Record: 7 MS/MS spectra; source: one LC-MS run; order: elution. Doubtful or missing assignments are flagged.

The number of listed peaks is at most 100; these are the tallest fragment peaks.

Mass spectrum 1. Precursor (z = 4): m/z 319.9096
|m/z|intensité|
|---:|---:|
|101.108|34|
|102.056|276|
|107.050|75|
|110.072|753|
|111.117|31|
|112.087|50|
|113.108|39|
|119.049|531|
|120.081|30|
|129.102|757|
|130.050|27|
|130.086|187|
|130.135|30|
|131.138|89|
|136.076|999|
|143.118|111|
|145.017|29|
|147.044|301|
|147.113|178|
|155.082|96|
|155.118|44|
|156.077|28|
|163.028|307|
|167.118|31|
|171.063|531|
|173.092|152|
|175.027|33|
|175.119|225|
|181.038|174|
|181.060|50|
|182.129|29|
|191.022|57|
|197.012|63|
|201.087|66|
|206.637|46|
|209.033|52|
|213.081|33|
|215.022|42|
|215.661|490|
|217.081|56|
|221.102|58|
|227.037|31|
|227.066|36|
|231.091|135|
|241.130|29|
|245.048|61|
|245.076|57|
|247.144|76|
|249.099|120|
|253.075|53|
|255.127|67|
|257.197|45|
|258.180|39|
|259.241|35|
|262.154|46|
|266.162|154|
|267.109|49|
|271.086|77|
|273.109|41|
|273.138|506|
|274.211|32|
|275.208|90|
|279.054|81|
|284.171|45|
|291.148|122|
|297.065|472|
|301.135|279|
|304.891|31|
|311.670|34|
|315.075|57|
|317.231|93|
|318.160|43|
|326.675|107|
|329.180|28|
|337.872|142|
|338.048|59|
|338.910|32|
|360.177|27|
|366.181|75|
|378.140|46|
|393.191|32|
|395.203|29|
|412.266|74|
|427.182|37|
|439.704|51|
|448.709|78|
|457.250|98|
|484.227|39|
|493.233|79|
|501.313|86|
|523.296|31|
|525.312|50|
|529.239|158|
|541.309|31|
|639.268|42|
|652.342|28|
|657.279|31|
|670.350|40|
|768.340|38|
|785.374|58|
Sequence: YKAEDEEHKK 0.99
Elemental formula: C55H85N15O20; Monoisotopic mass: 1275.6095 Da; Mass error: -0.2 ppm; Bond coverage: 7 of 9; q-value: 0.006; Neutral mass: 1275.609 Da
Marked peaks:
* 101.11 = immonium K
* 102.06 = immonium E
* 110.07 = immonium H
* 129.10 = y1-H2O
* 130.09 = y1-NH3
* 136.08 = immonium Y
* 147.11 = y1
* 206.64 = y3++
* 257.20 = y2-H2O
* 258.18 = y2-NH3
* 262.15 = y4-H2O++
* 275.21 = y2
* 326.68 = y5-H2O++
* 329.18 = KAE internal
* 393.19 = y6++
* 395.20 = EHK internal
* 412.27 = y3
* 448.71 = y7-H2O++
* 484.23 = y8-H2O++
* 493.23 = y8++
* 523.30 = y4-H2O
* 541.31 = y4
* 652.34 = y5-H2O
* 670.35 = y5
* 785.37 = y6

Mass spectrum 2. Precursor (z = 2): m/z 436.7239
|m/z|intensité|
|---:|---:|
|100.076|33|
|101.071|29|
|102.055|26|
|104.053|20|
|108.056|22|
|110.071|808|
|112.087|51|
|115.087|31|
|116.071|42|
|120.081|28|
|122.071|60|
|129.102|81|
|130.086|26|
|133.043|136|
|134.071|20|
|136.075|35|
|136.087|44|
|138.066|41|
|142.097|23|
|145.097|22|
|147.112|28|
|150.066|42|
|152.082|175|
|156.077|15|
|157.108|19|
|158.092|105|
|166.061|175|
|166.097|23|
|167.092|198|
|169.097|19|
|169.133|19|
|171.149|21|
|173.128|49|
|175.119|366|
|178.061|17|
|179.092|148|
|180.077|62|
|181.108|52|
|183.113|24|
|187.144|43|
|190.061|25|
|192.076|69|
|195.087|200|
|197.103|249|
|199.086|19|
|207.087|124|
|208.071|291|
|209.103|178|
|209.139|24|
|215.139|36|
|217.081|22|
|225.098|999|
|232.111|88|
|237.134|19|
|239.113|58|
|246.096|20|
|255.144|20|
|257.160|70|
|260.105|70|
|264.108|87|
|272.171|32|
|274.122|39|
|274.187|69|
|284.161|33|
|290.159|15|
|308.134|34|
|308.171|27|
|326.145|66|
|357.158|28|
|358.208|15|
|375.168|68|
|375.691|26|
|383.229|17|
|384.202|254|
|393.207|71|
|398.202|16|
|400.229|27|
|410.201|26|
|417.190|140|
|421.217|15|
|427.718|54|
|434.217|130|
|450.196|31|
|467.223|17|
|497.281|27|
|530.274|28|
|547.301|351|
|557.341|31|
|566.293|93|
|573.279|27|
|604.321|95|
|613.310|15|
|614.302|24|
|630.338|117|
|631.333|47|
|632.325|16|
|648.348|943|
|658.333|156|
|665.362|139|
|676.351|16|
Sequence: SHTLC[Carbamidomethyl]VR 0.99
Elemental formula: C35H61N13O11S; Monoisotopic mass: 871.4334 Da; Mass error: -0.2 ppm; Bond coverage: 6 of 6; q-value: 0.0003; Neutral mass: 871.433 Da
Marked peaks:
* 110.07 = immonium H
* 112.09 = immonium R-NH3
* 133.04 = immonium C(cam)
* 157.11 = y1-H2O
* 158.09 = y1-NH3
* 175.12 = y1
* 187.14 = TL-CO internal
* 197.10 = a2
* 207.09 = b2-H2O
* 215.14 = TL internal
* 225.10 = b2
* 232.11 = C[Carbamidomethyl]V-CO internal
* 239.11 = HT internal
* 257.16 = y2-NH3
* 260.11 = C[Carbamidomethyl]V internal
* 274.12 = LC[Carbamidomethyl] internal
* 274.19 = y2
* 308.13 = b3-H2O
* 326.15 = b3
* 357.16 = TLC[Carbamidomethyl]-H2O internal
* 375.17 = TLC[Carbamidomethyl] internal
* 384.20 = y6-H2O++
* 393.21 = y6++
* 417.19 = y3-NH3
* 421.22 = b4-H2O
* 427.72 = parent-H2O++
* 434.22 = y3
* 530.27 = y4-NH3
* 547.30 = y4
* 630.34 = y5-H2O
* 648.35 = y5

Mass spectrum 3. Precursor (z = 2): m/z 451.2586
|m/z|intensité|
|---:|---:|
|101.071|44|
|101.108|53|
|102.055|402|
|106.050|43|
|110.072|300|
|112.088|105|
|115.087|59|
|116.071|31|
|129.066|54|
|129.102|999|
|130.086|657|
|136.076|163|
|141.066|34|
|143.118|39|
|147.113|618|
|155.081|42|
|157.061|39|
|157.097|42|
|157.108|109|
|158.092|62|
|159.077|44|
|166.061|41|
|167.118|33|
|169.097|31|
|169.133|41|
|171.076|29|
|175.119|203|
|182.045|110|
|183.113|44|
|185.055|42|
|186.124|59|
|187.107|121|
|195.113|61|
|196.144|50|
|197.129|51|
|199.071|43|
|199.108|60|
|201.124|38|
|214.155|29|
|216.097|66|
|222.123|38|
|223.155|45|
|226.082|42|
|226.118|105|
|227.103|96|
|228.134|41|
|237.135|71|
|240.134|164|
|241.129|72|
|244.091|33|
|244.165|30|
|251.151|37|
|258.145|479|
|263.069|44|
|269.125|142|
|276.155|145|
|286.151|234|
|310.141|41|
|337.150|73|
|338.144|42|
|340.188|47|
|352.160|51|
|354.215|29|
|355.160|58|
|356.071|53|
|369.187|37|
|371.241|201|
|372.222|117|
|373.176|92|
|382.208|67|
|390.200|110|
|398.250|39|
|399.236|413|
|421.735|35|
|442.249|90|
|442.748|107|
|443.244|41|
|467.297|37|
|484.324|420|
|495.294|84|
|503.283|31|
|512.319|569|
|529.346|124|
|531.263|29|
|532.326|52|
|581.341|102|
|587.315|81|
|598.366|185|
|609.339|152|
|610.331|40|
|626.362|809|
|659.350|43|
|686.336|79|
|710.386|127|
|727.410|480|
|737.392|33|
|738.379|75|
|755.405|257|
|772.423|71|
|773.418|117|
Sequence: RELLNEK 0.75; alternatively REILNEK 0.20
The sequence fits with Ile and with Leu.
Neutral mass: 900.503 Da
Marked peaks, taking the likeliest candidate:
* 101.11 = immonium K
* 102.06 = immonium E
* 112.09 = immonium R-NH3
* 129.10 = y1-H2O
* 130.09 = y1-NH3
* 147.11 = y1
* 216.10 = NE-CO internal
* 226.08 = NE-H2O internal
* 228.13 = LN internal
* 244.09 = NE internal
* 258.15 = y2-H2O
* 269.13 = b2-NH3
* 276.16 = y2
* 286.15 = b2
* 371.24 = a3
* 373.18 = y3-NH3
* 382.21 = b3-NH3
* 390.20 = y3
* 399.24 = b3
* 442.25 = parent-H2O++
* 442.75 = parent-NH3++
* 484.32 = a4
* 495.29 = b4-NH3
* 503.28 = y4
* 512.32 = b4
* 598.37 = a5
* 609.34 = b5-NH3
* 626.36 = b5
* 727.41 = a6
* 737.39 = b6-H2O
* 738.38 = b6-NH3
* 755.41 = b6

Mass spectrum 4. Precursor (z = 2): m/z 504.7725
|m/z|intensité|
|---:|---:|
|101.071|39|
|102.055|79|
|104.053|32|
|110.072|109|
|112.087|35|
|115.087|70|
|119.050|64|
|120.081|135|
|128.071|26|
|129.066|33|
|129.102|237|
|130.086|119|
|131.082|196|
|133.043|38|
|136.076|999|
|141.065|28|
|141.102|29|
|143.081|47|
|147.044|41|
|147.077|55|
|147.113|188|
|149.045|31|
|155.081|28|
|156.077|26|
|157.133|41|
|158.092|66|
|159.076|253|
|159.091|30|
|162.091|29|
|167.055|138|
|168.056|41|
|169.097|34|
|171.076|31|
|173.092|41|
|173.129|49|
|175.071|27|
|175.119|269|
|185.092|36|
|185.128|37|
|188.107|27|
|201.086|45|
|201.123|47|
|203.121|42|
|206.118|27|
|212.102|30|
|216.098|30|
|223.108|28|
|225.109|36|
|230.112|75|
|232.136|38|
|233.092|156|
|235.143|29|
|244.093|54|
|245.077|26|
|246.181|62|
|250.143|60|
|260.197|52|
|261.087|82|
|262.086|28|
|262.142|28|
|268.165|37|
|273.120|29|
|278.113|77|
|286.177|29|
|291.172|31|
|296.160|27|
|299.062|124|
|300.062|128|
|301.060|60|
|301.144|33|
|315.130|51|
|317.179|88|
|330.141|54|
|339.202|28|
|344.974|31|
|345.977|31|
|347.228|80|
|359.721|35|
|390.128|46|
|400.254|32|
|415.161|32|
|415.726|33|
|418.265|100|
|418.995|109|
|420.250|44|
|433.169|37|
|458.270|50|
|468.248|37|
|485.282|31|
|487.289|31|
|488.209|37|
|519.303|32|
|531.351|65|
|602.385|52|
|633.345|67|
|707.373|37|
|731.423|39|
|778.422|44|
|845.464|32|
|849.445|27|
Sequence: YNEAIATVK 0.99
Elemental formula: C45H73N11O15; Monoisotopic mass: 1007.5288 Da; Mass error: +1.7 ppm; Bond coverage: 8 of 8; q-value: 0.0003; Neutral mass: 1007.530 Da
Marked peaks:
* 102.06 = immonium E
* 129.10 = y1-H2O
* 130.09 = y1-NH3
* 136.08 = immonium Y
* 147.11 = y1
* 201.12 = y4-NH3++
* 246.18 = y2
* 261.09 = b2-NH3
* 268.17 = IAT-H2O internal
* 278.11 = b2
* 286.18 = IAT internal
* 315.13 = NEA internal
* 347.23 = y3
* 390.13 = b3-NH3
* 400.25 = y4-H2O
* 418.27 = y4
* 531.35 = y5
* 602.39 = y6
* 731.42 = y7
* 845.46 = y8

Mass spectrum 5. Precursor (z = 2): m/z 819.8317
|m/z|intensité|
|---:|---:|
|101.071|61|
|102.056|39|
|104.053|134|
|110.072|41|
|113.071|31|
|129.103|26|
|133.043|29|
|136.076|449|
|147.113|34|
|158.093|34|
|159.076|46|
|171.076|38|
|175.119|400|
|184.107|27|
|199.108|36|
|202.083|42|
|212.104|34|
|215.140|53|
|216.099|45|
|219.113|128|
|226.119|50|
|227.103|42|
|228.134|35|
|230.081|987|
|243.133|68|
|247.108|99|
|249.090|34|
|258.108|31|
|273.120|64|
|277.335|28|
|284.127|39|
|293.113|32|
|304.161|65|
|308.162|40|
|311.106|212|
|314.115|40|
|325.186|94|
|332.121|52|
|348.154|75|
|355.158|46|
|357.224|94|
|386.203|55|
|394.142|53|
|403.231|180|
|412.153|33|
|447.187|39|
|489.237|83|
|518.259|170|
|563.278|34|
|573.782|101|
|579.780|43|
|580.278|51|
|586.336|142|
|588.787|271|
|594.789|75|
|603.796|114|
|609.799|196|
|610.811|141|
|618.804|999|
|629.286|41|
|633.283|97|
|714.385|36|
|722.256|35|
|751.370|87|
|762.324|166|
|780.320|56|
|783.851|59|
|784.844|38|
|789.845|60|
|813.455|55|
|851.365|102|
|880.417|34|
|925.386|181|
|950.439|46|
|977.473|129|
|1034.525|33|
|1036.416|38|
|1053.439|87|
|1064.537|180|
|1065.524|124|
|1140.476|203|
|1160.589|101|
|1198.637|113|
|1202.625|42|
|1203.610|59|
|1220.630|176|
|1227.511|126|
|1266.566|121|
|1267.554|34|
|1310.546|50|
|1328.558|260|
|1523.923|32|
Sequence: YM[Oxidation]TSSQYEDDVER 0.99
Elemental formula: C67H99N17O29S; Monoisotopic mass: 1637.6515 Da; Mass error: -1.6 ppm; Bond coverage: 11 of 12; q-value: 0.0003; Neutral mass: 1637.649 Da
Marked peaks:
* 101.07 = immonium Q
* 102.06 = immonium E
* 104.05 = immonium M
* 136.08 = immonium Y
* 158.09 = y1-NH3
* 175.12 = y1
* 247.11 = b2-CH4SO
* 304.16 = y2
* 311.11 = b2
* 348.15 = b3-CH4SO
* 386.20 = y3-NH3
* 394.14 = b3-H2O
* 403.23 = y3
* 412.15 = b3
* 518.26 = y4
* 633.28 = y5
* 762.32 = y6
* 925.39 = y7
* 1036.42 = y8-NH3
* 1053.44 = y8
* 1140.48 = y9
* 1227.51 = y10
* 1310.55 = y11-H2O
* 1328.56 = y11

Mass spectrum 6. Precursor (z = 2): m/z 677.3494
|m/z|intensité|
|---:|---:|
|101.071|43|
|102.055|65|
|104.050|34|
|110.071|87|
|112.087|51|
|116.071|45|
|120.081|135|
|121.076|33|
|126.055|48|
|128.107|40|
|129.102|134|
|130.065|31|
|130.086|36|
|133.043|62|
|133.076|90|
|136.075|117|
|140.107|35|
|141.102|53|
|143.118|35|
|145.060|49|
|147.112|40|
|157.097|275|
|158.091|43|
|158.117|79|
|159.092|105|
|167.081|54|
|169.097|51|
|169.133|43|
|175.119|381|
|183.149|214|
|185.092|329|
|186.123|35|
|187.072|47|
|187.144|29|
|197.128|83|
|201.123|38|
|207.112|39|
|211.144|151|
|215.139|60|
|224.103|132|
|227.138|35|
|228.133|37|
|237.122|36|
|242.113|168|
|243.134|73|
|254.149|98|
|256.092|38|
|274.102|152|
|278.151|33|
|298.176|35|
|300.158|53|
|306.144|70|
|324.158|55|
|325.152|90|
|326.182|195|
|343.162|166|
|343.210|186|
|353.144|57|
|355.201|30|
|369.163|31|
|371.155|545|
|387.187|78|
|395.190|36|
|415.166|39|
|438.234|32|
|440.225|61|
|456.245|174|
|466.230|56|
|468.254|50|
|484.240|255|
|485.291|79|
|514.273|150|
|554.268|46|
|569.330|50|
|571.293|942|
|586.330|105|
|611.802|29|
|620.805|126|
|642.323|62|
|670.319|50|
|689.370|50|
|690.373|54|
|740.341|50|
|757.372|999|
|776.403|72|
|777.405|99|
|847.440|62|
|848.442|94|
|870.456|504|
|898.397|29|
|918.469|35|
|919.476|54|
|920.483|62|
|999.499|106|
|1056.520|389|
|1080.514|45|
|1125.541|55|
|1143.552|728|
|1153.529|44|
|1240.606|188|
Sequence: IPSGELWGGNPAR 0.99
Elemental formula: C60H92N18O18; Monoisotopic mass: 1352.6837 Da; Mass error: +0.4 ppm; Bond coverage: 10 of 12; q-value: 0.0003; Neutral mass: 1352.684 Da
Marked peaks:
* 102.06 = immonium E
* 112.09 = immonium R-NH3
* 141.10 = PA-CO internal
* 145.06 = SG internal
* 157.10 = PS-CO internal
* 158.09 = y1-NH3
* 159.09 = immonium W
* 167.08 = PS-H2O internal
* 169.10 = PA internal
* 175.12 = y1
* 183.15 = a2
* 185.09 = PS internal
* 187.07 = GE internal
* 211.14 = b2
* 215.14 = EL-CO internal
* 224.10 = PSG-H2O internal
* 242.11 = PSG internal
* 243.13 = EL internal
* 256.09 = SGE-H2O internal
* 274.10 = SGE internal
* 298.18 = b3
* 300.16 = GEL internal
* 326.18 = y3-NH3
* 343.21 = y3
* 355.20 = b4
* 371.16 = PSGE internal
* 387.19 = SGEL internal
* 440.23 = y4-NH3
* 456.25 = a5
* 466.23 = b5-H2O
* 484.24 = b5
* 514.27 = y5
* 554.27 = y6-NH3
* 571.29 = y6
* 611.80 = y12-H2O++
* 620.81 = y12++
* 670.32 = PSGELW internal
* 740.34 = y7-NH3
* 757.37 = y7
* 870.46 = y8
* 999.50 = y9
* 1056.52 = y10
* 1125.54 = y11-H2O
* 1143.55 = y11
* 1240.61 = y12

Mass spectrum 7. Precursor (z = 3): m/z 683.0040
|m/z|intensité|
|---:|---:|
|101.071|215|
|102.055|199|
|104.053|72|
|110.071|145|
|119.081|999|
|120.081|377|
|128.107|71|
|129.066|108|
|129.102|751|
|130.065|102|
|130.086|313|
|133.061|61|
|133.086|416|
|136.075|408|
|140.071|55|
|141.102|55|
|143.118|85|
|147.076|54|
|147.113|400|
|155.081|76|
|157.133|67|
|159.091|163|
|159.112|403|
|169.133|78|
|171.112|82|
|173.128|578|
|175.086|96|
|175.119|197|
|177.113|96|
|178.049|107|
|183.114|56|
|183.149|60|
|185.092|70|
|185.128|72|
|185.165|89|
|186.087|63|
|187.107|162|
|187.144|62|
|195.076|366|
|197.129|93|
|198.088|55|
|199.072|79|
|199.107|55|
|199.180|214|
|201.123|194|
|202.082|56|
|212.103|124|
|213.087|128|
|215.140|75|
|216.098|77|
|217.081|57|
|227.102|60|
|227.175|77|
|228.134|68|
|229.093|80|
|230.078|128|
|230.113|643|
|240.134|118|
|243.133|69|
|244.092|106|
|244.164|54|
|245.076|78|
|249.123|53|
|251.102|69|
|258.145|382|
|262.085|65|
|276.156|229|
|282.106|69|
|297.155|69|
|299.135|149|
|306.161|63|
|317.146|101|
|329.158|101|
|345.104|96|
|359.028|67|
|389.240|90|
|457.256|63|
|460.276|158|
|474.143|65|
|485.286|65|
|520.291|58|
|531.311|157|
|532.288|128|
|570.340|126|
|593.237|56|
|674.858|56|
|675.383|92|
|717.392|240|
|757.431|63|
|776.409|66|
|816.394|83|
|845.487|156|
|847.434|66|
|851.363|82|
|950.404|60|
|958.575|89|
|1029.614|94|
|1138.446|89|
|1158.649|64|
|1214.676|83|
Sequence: TQSVNDDEEALKWAAIEK 0.99
Elemental formula: C88H139N23O33; Monoisotopic mass: 2045.9906 Da; Mass error: -0.2 ppm; Bond coverage: 13 of 17; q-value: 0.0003; Neutral mass: 2045.990 Da
Marked peaks:
* 101.07 = immonium Q
* 102.06 = immonium E
* 129.10 = y1-H2O
* 130.09 = y1-NH3
* 147.11 = y1
* 159.09 = immonium W
* 212.10 = b2-H2O
* 213.09 = b2-NH3
* 230.11 = b2
* 258.15 = y2-H2O
* 276.16 = y2
* 299.14 = b3-H2O
* 317.15 = b3
* 329.16 = WAA internal
* 345.10 = NDD internal
* 389.24 = y3
* 457.26 = KWAA internal
* 460.28 = y4
* 474.14 = NDDE internal
* 531.31 = y5
* 717.39 = y6
* 816.39 = y14++
* 845.49 = y7
* 958.58 = y8
* 1029.61 = y9
* 1158.65 = y10

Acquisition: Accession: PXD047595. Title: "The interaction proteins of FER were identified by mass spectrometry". organism=Arabidopsis thaliana. Immunoprecipitation-mass spectrometry was used to identify proteins interacting with the receptor-like kinase FERONIA in Arabidopsis, using FER-GFP transgenic plants. A control pull-down was compared with FER-GFP pull-downs at 0 h and 6 h. Enzyme used for proteolysis: trypsin. Recorded with HCD fragmentation (instrument: Q Exactive Plus).